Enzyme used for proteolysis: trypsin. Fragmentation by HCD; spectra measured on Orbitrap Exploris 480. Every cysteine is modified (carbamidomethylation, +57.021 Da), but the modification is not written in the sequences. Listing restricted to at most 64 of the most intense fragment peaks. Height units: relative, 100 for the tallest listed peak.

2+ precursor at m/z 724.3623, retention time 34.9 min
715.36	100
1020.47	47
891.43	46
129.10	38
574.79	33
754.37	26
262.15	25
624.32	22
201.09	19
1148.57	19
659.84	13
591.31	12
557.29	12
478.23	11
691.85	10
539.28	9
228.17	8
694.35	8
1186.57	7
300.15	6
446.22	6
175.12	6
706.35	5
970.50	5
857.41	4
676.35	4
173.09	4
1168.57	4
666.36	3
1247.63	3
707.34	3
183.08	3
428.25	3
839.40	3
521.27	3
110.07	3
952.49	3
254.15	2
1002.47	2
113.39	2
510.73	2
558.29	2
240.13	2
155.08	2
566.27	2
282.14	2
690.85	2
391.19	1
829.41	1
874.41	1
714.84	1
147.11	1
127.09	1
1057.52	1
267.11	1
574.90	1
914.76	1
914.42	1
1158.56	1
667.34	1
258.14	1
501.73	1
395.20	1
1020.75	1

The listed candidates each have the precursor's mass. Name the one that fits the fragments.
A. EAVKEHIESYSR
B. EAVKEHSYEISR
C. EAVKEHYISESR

Which one? C, EAVKEHYISESR. Tally of matched b and y ions: 18 for A, 20 for B and 24 for C.

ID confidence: almost certain, 99%
Fragment ions: 110.07 -> H immonium, 173.09 -> a2, 175.12 -> y1, 183.08 -> b2-H2O, 201.09 -> b2, 228.17 -> internal VK, 240.13 -> internal KE-H2O, 258.14 -> internal KE, 262.15 -> y2, 267.11 -> internal EH, 282.14 -> b3-H2O, 300.15 -> b3, 391.19 -> y3, 395.20 -> internal KEH, 428.25 -> b4, 446.22 -> y7++, 478.23 -> y4, 501.73 -> y8-H2O++, 510.73 -> y8++, 539.28 -> b5-H2O, 557.29 -> b5, 566.27 -> y9-NH3++, 574.79 -> y9++, 591.31 -> y5, 624.32 -> y10++, 659.84 -> y11++, 666.36 -> a6, 676.35 -> b6-H2O, 694.35 -> b6, 715.36 -> precursor-H2O++, 754.37 -> y6, 839.40 -> b7-H2O, 857.41 -> b7, 874.41 -> y7-NH3, 891.43 -> y7, 952.49 -> b8-H2O, 970.50 -> b8, 1002.47 -> y8-H2O, 1020.47 -> y8, 1057.52 -> b9, 1148.57 -> y9, 1186.57 -> b10, 1247.63 -> y10